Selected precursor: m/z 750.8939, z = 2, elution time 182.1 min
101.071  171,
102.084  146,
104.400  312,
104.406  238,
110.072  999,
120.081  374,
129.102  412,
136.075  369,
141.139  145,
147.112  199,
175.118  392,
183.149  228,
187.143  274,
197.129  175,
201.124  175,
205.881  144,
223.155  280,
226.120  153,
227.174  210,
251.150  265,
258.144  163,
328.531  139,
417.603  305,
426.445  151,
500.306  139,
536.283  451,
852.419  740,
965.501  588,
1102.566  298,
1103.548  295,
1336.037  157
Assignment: DGLLHISEIANYR
Estimated confidence: 90%
Competing matches: nothing close
Modified residues: none; Monoisotopic mass: 1499.7732 Da; Precursor mass error: +0.0 ppm; Bonds covered: 4 of 12; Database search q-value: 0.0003; Stretches of unproven order: D1-L4, S7-Y12
Marked peaks: 110.072 imm(H), 136.075 imm(Y), 175.118 y1, 201.124 internal IS, 223.155 internal LH-CO, 227.174 internal LL, 251.150 internal LH, 258.144 a3, 536.283 b5, 852.419 y7, 965.501 y8, 1102.566 y9

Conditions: Origin (species): Bordetella bronchiseptica. Sample details: material: cells; medium: Stainer-Scholte medium. The digest was prepared with trypsin. Instrument used: Q Exactive.